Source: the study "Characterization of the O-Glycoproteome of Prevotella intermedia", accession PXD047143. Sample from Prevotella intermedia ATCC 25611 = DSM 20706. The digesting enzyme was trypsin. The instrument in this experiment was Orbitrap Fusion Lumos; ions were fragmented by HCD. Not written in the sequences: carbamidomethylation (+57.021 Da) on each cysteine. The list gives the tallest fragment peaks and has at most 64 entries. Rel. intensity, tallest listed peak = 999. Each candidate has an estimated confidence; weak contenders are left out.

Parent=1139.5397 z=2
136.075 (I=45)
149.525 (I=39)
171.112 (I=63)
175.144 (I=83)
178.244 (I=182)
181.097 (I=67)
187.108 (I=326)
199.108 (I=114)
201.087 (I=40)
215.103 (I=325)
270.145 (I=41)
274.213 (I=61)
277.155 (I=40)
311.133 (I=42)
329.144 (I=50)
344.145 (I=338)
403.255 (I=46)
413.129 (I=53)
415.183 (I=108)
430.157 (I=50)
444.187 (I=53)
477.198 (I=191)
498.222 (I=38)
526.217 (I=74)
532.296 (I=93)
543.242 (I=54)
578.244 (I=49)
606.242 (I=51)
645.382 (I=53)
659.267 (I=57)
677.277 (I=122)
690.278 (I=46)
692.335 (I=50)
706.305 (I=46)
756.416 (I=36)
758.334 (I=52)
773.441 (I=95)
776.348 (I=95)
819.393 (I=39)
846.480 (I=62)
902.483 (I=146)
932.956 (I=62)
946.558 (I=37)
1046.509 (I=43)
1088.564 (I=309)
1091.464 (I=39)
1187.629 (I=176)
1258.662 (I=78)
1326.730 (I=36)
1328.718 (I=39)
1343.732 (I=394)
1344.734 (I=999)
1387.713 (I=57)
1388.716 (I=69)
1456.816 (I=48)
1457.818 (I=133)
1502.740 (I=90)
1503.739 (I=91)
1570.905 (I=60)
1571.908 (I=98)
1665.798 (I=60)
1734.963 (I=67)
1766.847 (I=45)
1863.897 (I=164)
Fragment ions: Y immonium at 136.075, int AV at 171.112, int PT-18 at 181.097, a2 at 187.108, int PT at 199.108, int EA at 201.087, b2 at 215.103, int APT at 270.145, b3 at 344.145, b4 at 415.183, int WEQ at 444.187, int PTYD at 477.198, y4 at 532.296, int PTYDE at 606.242, y5 at 645.382, int PTYDEA at 677.277, y6-17 at 756.416, b7-18 at 758.334, y6 at 773.441, b7 at 776.348, y7 at 902.483, y8 at 1088.564, b10 at 1091.464, y9 at 1187.629, y10 at 1258.662, y11 at 1387.713, y11 M+1 at 1388.716, y12 at 1502.740, y12 M+1 at 1503.739, y13 at 1665.798, y14 at 1766.847, y15 at 1863.897
Sequence: DVEAPTYDEAVWEQIE[+14.0157]E[+14.0157]VK (tentative, 50%)